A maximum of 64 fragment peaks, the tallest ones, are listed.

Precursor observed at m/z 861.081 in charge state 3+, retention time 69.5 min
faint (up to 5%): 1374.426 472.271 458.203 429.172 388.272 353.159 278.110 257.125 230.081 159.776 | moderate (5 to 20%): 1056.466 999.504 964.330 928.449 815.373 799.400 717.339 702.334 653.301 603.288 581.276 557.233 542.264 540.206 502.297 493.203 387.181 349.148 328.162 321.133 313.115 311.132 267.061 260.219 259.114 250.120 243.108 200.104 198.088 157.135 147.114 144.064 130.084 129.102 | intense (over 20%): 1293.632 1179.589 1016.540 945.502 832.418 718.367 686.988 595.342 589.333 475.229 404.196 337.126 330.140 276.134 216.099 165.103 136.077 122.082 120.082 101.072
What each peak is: {"147.114": "y1+", "502.297": "y4+", "589.333": "y5+", "718.367": "y6+", "832.418": "y7+", "945.502": "y8+", "1016.540": "y9+", "1179.589": "y10+", "1293.632": "y11+", "276.134": "b2+", "404.196": "b3+", "475.229": "b4+", "603.288": "b5+", "717.339": "b6+", "129.102": "y1-H2O+", "130.084": "y1-NH3+", "815.373": "y7-NH3+", "999.504": "y9-NH3+", "458.203": "b4-NH3+", "1056.466": "b9-NH3+", "198.088": "int. QS-H2O", "200.104": "int. QA", "216.099": "int. QS", "243.108": "int. QN", "257.125": "int. QQ", "328.162": "int. QQA", "330.140": "int. SQN", "429.172": "int. AQND", "493.203": "int. SQNY", "101.072": "imm Q", "120.082": "imm F", "136.077": "imm Y"}
Peptide: FQQAQNDLQSQNYALNESNQLK - secure, 99%
Monoisotopic mass: 2580.2205 Da; Backbone bonds with an ion: 14 of 21; Taxon: Paramecium tetraurelia; Measured neutral mass: 2580.221 Da

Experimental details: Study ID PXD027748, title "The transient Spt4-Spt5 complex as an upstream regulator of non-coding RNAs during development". The sample was obtained from Paramecium tetraurelia. The study examines the role of the Spt4-Spt5 elongation complex in germline non-coding transcription during meiosis in Paramecium tetraurelia. Cells expressing 3xFLAG-tagged Spt4mB or Spt5m, and control cells, were harvested at the start of the sexual cycle, and anti-FLAG pull-downs were analysed by mass spectrometry to identify interacting proteins. Recorded for this sample: material: whole-cell extract; time: beginning of sexual cycle (meiosis); medium: WGP medium, then starved; extract: anti-FLAG immunoprecipitate. Protein digestion was performed with trypsin. Spectrometer: Q Exactive.